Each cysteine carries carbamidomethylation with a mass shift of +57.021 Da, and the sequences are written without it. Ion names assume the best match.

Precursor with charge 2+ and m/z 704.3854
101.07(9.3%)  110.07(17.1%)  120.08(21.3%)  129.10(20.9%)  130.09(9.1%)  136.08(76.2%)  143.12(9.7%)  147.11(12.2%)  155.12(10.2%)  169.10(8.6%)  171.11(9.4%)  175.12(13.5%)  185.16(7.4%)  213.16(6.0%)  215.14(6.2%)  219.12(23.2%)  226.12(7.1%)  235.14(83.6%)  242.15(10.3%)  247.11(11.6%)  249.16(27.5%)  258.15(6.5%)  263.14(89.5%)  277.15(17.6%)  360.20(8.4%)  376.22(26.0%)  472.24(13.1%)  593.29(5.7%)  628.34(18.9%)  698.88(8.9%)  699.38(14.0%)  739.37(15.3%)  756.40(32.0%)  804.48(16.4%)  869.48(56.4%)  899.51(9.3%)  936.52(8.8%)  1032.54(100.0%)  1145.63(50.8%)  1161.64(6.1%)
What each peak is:
472.24: y5
628.34: y6
756.40: y7
869.48: y8
1032.54: y9
1145.63: y10
263.14: b2
376.22: b3
936.52: b7
1161.64: b10
739.37: y7-NH3
235.14: a2
143.12: int. GI-CO
169.10: int. PA
171.11: int. GI
226.12: int. PAG
242.15: int. LQ
249.16: int. YI-CO
277.15: int. YI
101.07: immonium Q
136.08: immonium Y
Suggested sequence: VYIYLQRPAGID
Match confidence: confident, 99%
Modified residues: none | Molecular formula: C66H102N16O18 | Calculated mass: 1406.7558 Da | Error: +0.3 ppm | Intensity explained: 75% | Bond coverage: 7 of 11 | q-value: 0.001 | From protein: Integrin alpha-5 (Itga5, P11688) | Organism: Mus musculus

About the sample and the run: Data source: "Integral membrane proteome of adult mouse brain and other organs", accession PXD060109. The material is from Mus musculus. The sample: genotype: wild type; material: bladder; extract: integral membrane fraction (carbonate-extracted); time: adult. The sample was digested using trypsin.